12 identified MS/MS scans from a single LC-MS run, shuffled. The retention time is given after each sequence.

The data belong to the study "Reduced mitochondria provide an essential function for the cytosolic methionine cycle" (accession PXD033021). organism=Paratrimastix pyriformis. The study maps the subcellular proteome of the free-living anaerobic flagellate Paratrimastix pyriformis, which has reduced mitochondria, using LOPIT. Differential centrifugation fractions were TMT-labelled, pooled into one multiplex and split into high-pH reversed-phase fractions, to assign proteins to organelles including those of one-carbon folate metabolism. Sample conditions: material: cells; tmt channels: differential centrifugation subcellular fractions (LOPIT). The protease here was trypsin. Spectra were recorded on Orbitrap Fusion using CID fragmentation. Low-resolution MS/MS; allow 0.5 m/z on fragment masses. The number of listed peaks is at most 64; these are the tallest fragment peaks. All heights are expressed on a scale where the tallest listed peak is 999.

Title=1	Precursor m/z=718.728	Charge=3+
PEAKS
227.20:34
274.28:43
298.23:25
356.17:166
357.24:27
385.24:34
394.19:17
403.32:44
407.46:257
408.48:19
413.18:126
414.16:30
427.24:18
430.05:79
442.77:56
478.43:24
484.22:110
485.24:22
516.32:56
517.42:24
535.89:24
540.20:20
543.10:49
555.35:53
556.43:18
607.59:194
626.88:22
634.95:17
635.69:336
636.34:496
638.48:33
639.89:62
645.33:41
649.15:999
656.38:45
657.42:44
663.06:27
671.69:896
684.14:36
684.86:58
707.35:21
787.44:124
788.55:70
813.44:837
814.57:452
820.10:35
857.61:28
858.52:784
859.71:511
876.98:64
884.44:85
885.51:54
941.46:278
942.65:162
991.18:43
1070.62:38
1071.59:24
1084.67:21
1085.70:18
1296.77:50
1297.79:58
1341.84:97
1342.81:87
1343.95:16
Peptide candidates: {"[TMT6plex]-LVLTMAPEEGAPAELEVR": "99%"}
Labelled peaks: y2 at 274.28, y3-H2O at 385.24, y3 at 403.32, y7++ at 407.46, y8++ at 442.77, y4 at 516.32, y4 isotope at 517.42, y10++ at 535.89, b3 at 555.35, b3 isotope at 556.43, b9++ at 607.59, b10-H2O++ at 626.88, b10++ at 636.34, b4-H2O at 638.48, y12-H2O++ at 639.89, y5 at 645.33, y12++ at 649.15, b4 at 656.38, b11++ at 671.69, b5 at 787.44, b5 isotope at 788.55, y7 at 813.44, y7 isotope at 814.57, b14++ at 820.10, b6 at 858.52, b6 isotope at 859.71, y8 at 884.44, y8 isotope at 885.51, y9 at 941.46, y9 isotope at 942.65, y10 at 1070.62, y10 isotope at 1071.59, b8 at 1084.67, b8 isotope at 1085.70, b11 at 1341.84, b11 isotope at 1342.81
RT (min): 131.4

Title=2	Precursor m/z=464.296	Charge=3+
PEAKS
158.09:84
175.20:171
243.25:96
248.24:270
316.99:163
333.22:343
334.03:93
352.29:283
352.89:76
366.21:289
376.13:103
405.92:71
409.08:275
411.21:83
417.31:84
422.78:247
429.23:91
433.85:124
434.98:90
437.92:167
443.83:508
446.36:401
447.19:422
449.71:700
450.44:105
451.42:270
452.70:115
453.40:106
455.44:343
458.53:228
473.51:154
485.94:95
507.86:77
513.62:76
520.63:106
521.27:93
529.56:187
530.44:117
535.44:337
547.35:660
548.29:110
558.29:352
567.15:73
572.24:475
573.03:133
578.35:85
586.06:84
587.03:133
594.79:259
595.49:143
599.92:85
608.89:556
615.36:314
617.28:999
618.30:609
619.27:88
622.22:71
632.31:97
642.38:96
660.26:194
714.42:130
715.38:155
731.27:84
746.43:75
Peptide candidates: {"[TMT6plex]-RVFVLTLGTR": "99%"}
Labelled peaks: y1 at 175.20, b2++ at 243.25, b3++ at 316.99, y3 at 333.22, b5++ at 422.78, y4-NH3 at 429.23, y4 at 446.36, prec-H2O+++ at 458.53, b6++ at 473.51, y5 at 547.35, y5 isotope at 548.29, b8++ at 558.29, b9++ at 608.89, b3 at 632.31
RT (min): 91.1

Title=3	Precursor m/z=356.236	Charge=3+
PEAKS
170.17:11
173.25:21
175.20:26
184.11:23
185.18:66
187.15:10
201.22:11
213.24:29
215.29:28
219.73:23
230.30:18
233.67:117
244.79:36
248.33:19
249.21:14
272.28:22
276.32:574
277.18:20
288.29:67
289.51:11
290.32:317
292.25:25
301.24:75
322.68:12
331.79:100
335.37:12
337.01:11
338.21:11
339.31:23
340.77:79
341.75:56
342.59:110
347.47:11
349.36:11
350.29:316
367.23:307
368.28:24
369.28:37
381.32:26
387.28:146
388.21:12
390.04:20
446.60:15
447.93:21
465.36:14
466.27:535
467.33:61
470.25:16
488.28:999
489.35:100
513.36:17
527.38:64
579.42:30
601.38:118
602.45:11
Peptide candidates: {"[TMT6plex]-HVITVLR": "99%"}
Labelled peaks: y1 at 175.20, b1++ at 184.11, b2++ at 233.67, y4++ at 244.79, y2 at 288.29, b3++ at 290.32, y5++ at 301.24, b4-H2O++ at 331.79, a1 at 339.31, b4++ at 340.77, prec-H2O+++ at 350.29, b1 at 367.23, b1 isotope at 368.28, y3-H2O at 369.28, y3 at 387.28, y3 isotope at 388.21, b2 at 466.27, b2 isotope at 467.33, y4 at 488.28, y4 isotope at 489.35, b3 at 579.42, y5 at 601.38, y5 isotope at 602.45
RT (min): 56.7

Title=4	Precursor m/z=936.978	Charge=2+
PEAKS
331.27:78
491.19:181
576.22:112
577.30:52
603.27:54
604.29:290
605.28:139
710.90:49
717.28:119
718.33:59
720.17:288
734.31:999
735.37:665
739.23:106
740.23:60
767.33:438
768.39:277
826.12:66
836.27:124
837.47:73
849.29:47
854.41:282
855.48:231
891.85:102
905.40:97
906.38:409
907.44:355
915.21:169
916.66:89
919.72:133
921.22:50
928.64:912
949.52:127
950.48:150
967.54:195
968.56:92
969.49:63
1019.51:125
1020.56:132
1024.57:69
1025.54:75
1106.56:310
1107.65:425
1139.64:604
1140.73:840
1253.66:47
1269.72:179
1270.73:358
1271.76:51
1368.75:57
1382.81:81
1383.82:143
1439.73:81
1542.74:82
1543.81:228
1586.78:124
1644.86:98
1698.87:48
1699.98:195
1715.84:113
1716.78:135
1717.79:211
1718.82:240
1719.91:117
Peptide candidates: {"[TMT6plex]-TC[Carbamidomethyl]LYSIGDNNAFLR": "99%"}
Labelled peaks: b1 at 331.27, b2 at 491.19, a3 at 576.22, y5-NH3 at 603.27, b3 at 604.29, b3 isotope at 605.28, y6-NH3 at 717.28, y6-NH3 isotope at 718.33, y6 at 734.31, b4 at 767.33, b4 isotope at 768.39, b5-H2O at 836.27, b5-H2O isotope at 837.47, y7 at 849.29, b5 at 854.41, y8 at 906.38, b6-H2O at 949.52, b6-NH3 at 950.48, b6 at 967.54, b6 isotope at 968.56, y9 at 1019.51, b7 at 1024.57, y10 at 1106.56, b8 at 1139.64, b9 at 1253.66, y11 at 1269.72, y12 at 1382.81, y13 at 1542.74, b13 at 1698.87
RT (min): 114.3

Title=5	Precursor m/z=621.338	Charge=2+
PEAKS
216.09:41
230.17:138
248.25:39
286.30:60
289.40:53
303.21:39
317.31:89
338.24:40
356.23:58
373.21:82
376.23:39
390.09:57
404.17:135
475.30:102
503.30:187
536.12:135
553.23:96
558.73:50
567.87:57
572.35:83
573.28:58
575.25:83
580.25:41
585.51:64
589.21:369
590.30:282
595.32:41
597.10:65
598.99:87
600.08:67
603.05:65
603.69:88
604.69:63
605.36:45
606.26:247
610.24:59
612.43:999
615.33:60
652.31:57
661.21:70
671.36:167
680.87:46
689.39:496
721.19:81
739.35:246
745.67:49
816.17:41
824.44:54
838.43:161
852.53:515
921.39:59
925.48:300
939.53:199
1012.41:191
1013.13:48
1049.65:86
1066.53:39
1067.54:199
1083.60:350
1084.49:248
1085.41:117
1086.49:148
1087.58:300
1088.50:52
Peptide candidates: {"[TMT6plex]-SSVSVYSQR": "99%"}
Labelled peaks: y2 at 303.21, b1 at 317.31, y3-NH3 at 373.21, a2 at 376.23, y3 at 390.09, b2 at 404.17, a3 at 475.30, b3 at 503.30, y4 at 553.23, b4-H2O at 572.35, prec-H2O++ at 612.43, y5 at 652.31, b5-H2O at 671.36, b5 at 689.39, y6 at 739.35, a6 at 824.44, y7 at 838.43, b6 at 852.53, b7-H2O at 921.39, y8 at 925.48, b7 at 939.53, b8 at 1067.54
RT (min): 49.9

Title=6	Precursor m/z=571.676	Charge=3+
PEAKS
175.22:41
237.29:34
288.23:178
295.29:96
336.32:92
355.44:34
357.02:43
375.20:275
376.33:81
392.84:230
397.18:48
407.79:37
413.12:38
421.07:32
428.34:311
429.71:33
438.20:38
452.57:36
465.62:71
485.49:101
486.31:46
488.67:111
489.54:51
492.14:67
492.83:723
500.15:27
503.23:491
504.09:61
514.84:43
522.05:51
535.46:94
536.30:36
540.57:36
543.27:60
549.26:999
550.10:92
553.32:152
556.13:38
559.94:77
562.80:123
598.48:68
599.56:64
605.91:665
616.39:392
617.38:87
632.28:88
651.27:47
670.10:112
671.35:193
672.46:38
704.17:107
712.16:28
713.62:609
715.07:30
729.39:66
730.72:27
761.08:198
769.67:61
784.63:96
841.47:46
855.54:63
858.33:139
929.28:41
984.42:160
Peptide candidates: {"[TMT6plex]-VDVQIAELLQSLR": "99%"}
Labelled peaks: y1 at 175.22, y2 at 288.23, b4++ at 336.32, y3 at 375.20, y3 isotope at 376.33, b5++ at 392.84, b6++ at 428.34, y7++ at 429.71, b7++ at 492.83, y4 at 503.23, y4 isotope at 504.09, b3 at 543.27, b8++ at 549.26, b9++ at 605.91, y5 at 616.39, y5 isotope at 617.38, b10++ at 670.10, b4 at 671.35, b4 isotope at 672.46, b11++ at 713.62, y6 at 729.39, b12-H2O++ at 761.08, y7-NH3 at 841.47, b6 at 855.54, y7 at 858.33, b7 at 984.42
RT (min): 167.3

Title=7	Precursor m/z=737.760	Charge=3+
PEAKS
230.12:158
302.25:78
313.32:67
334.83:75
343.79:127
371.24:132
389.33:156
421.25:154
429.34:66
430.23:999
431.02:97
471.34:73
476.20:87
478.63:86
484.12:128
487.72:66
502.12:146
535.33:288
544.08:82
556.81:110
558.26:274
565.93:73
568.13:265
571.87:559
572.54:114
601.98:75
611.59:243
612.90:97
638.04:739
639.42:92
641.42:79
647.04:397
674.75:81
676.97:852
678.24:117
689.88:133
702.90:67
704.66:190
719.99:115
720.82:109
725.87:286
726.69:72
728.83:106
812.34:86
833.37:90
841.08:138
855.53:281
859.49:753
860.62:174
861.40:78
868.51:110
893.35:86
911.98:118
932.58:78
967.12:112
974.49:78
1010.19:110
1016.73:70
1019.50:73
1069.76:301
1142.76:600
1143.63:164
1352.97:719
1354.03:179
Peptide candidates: {"[Acetyl]-MQSLK[TMT6plex]PIPLVEDLSTIR": "99%"}
Labelled peaks: b2 at 302.25, b3-H2O or y3-H2O at 371.24, y3 or b3 at 389.33, b5++ at 430.23, y4 at 476.20, b7++ at 535.33, y10++ at 571.87, y12++ at 676.97, b10++ at 689.88, y6 at 704.66, b12++ at 812.34, y7 at 833.37, y13++ at 855.53, b5 at 859.49, b5 isotope at 860.62, b13++ at 868.51, b14++ or y14++ at 911.98, y8 at 932.58, b16-H2O++ at 1010.19, b7 at 1069.76, y10 at 1142.76, y10 isotope at 1143.63, y12 at 1352.97, y12 isotope at 1354.03
RT (min): 156.9

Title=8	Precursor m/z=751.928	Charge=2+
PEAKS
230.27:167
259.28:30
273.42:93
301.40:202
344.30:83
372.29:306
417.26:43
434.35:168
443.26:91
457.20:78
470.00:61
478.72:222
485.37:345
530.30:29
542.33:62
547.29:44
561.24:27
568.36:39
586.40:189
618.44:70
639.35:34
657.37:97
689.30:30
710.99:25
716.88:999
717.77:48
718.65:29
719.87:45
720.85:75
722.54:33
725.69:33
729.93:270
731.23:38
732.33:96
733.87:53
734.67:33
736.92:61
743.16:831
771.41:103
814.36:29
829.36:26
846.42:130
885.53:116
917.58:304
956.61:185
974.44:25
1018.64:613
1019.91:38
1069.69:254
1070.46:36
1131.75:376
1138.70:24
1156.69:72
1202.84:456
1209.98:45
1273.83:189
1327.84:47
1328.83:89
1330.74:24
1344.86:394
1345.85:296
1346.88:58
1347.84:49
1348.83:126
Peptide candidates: {"[TMT6plex]-AALTANNAISATR": "99%"}
Labelled peaks: y2-NH3 at 259.28, a1 at 273.42, b1 at 301.40, a2 at 344.30, b2 at 372.29, y4-NH3 at 417.26, y4 at 434.35, b3 at 485.37, y5-NH3 at 530.30, y5 at 547.29, b4-H2O at 568.36, b4 at 586.40, y6 at 618.44, b5-H2O at 639.35, b5 at 657.37, y7 at 732.33, prec-H2O++ at 743.16, b6 at 771.41, y8-NH3 at 829.36, y8 at 846.42, b7 at 885.53, y9 at 917.58, b8 at 956.61, y10 at 1018.64, b9 at 1069.69, y11 at 1131.75, b10-H2O at 1138.70, b10 at 1156.69, y12 at 1202.84, b12 at 1328.83
RT (min): 70.2

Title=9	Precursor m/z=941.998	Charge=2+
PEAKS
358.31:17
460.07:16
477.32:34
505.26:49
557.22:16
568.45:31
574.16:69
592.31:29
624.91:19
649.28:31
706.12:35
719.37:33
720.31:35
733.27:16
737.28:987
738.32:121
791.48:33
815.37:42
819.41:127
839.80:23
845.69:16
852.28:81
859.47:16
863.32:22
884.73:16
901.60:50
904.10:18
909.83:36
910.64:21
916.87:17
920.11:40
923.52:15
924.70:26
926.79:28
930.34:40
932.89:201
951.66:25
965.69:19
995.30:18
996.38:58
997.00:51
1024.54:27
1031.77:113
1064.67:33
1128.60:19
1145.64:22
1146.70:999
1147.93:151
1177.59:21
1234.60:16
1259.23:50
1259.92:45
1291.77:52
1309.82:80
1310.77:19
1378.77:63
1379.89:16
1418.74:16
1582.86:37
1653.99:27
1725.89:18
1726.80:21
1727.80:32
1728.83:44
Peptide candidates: {"[TMT6plex]-AGFSGGLLVDYPNSTR": "99%"}
Labelled peaks: b2 at 358.31, b3 at 505.26, b4 at 592.31, b5 at 649.28, y6-H2O at 719.37, y6-NH3 at 720.31, y6 at 737.28, y6 isotope at 738.32, a7 at 791.48, b7 at 819.41, y7 at 852.28, y8 at 951.66, b9 at 1031.77, y9 at 1064.67, b10 at 1146.70, y10 at 1177.59, b11 at 1309.82, b11 isotope at 1310.77, y15 at 1582.86
RT (min): 110.8

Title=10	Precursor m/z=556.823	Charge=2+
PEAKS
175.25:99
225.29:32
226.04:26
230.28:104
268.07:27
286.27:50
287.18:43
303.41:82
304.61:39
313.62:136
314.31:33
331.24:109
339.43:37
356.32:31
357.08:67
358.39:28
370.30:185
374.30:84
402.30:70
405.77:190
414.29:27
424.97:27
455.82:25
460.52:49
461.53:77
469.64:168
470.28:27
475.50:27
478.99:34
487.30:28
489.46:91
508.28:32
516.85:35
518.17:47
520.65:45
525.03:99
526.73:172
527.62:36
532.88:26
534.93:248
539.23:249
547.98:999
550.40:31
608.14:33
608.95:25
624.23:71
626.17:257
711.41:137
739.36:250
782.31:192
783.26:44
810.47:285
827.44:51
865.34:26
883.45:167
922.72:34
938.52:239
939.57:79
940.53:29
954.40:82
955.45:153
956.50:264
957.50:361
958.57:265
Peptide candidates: {"[TMT6plex]-TASHLAQR": "99%"}
Labelled peaks: y1 at 175.25, y2 or a1 at 303.41, b1 at 331.24, b5++ at 370.30, y3 or a2 at 374.30, b2 at 402.30, b6++ at 405.77, y4-NH3 at 470.28, y4 at 487.30, b3 at 489.46, prec-H2O++ at 547.98, y5 at 624.23, b4 at 626.17, y6 at 711.41, b5 at 739.36, y7 at 782.31, y7 isotope at 783.26, b6 at 810.47, b7 at 938.52, b7 isotope at 939.57
RT (min): 27.9

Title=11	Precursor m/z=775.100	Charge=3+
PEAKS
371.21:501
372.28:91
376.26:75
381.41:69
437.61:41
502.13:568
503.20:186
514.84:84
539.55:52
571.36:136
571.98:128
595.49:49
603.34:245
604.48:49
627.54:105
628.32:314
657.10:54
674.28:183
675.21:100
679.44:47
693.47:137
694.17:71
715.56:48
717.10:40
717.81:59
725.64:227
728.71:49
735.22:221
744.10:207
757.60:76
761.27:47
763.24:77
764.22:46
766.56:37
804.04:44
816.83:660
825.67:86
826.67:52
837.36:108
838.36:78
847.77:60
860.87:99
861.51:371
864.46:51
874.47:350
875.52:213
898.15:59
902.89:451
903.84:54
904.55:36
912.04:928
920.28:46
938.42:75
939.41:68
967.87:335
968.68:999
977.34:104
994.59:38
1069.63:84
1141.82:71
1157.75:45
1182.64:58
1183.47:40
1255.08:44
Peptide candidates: {"[TMT6plex]-LASLM[Oxidation]IPGLLMTYATMPVR": "99%"}
Labelled peaks: y3 at 371.21, y3 isotope at 372.28, y4 at 502.13, y4 isotope at 503.20, b8++ at 514.84, b9++ at 571.36, y5 at 603.34, y5 isotope at 604.48, b10++ at 628.32, y6 at 674.28, y6 isotope at 675.21, b11++ at 693.47, y13++ at 725.64, b12++ at 744.10, b5 at 761.27, b13++ at 825.67, y7 at 837.36, b14++ at 860.87, b6 at 874.47, b6 isotope at 875.52, y16++ at 912.04, y8 at 938.42, b16-H2O++ at 967.87, b16++ at 977.34, y10 at 1182.64, y10 isotope at 1183.47
RT (min): 174.5

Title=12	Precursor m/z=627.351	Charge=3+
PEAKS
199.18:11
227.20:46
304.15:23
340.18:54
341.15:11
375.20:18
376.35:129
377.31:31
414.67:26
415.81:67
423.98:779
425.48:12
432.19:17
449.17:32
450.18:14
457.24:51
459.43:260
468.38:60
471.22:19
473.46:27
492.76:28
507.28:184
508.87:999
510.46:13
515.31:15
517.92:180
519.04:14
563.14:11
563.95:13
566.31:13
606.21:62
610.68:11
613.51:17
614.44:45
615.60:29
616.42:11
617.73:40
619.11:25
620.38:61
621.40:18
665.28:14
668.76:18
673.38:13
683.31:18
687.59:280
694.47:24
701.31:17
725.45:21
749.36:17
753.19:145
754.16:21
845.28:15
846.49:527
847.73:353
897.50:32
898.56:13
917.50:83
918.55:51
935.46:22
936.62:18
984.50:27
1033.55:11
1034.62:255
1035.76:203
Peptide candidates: {"[TMT6plex]-GGNGVSFSVPEIMK[TMT6plex]": "99%"}
Labelled peaks: y1 at 376.35, y1 isotope at 377.31, b7-H2O++ at 415.81, y5++ at 423.98, b8-H2O++ at 459.43, b8++ at 468.38, y6++ at 473.46, y2 at 507.28, b9-H2O++ at 508.87, b9++ at 517.92, b5 at 614.44, y3 at 620.38, y3 isotope at 621.40, b12++ at 687.59, b13++ at 753.19, y5 at 846.49, b8-H2O at 917.50, b8-H2O isotope at 918.55, b8 at 935.46, b9 at 1034.62, b9 isotope at 1035.76
RT (min): 119.7